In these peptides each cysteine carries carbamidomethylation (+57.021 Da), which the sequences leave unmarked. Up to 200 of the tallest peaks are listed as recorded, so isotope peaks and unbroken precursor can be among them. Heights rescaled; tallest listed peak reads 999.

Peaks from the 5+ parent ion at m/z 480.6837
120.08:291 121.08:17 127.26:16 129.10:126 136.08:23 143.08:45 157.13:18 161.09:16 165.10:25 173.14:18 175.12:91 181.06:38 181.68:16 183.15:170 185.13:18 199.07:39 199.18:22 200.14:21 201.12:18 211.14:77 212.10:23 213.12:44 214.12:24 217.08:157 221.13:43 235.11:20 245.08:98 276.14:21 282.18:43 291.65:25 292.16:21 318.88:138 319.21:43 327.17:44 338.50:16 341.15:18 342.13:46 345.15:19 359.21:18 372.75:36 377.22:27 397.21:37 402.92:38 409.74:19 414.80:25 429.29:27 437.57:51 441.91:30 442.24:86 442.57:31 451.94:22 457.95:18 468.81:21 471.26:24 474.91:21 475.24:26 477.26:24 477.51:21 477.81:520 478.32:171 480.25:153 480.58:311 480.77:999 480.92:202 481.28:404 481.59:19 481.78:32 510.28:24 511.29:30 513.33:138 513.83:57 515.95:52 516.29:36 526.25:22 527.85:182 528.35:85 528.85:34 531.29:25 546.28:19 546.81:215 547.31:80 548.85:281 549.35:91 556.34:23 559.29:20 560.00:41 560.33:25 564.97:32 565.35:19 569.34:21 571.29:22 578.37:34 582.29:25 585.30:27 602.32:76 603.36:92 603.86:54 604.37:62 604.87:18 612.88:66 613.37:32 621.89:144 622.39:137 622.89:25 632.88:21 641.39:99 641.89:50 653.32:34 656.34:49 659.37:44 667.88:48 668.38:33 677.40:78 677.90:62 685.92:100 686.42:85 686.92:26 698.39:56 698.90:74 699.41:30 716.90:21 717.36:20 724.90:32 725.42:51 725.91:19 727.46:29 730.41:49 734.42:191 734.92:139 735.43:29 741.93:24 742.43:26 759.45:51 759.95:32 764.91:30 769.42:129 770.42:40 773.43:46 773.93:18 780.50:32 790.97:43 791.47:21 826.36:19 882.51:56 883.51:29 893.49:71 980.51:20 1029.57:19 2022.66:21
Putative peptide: LIRADEALFQSTPEKRRKKI
Certainty: strong
Modified residues: none
Chemical formula: C106H183N33O30
Explained intensity: 19%
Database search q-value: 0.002
Protein match: SWI/SNF-related matrix-associated actin-dependent regulator of chromatin subfamily B member 1-A isoform X1 (LOC113503098, A0A7E5WKR5)
Residues: 383-402
Measured neutral mass: 2398.382 Da
Interpreted peaks: 120.08 = imm. F, 121.08 = imm. F 13C, 199.18 = a2, 414.80 = y6++, 527.85 = y8++, 528.35 = y8++ 13C, 528.85 = y8++ 13C2, 569.34 = b5, 578.37 = y9++, 612.88 = y10-H2O++, 613.37 = y10-NH3++, 621.89 = y10++, 622.39 = y10++ 13C, 622.89 = y10++ 13C2, 677.40 = y11-NH3++, 677.90 = y11-NH3++ 13C, 685.92 = y11++, 686.42 = y11++ 13C, 686.92 = y11++ 13C2, 698.39 = b6, 759.45 = y12++, 759.95 = y12++ 13C, 769.42 = b7, 770.42 = b7 13C, 882.51 = b8, 883.51 = b8 13C, 1029.57 = b9

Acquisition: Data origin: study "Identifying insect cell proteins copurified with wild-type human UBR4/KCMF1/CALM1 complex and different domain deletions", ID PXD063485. Taxonomy: Trichoplusia ni. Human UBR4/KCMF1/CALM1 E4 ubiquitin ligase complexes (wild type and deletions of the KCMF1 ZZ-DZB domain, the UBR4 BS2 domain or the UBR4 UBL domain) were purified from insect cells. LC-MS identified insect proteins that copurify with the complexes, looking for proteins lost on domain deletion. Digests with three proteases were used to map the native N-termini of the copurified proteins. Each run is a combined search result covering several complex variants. Experimental condition: strain: High Five cells; material: purified recombinant human UBR4/KCMF1/CALM1 complex with copurified insect proteins; extract: HisTrap affinity and size-exclusion purification. Protein cleavage by Asp-N. Precursors were fragmented using HCD; instrument: Orbitrap Exploris 480.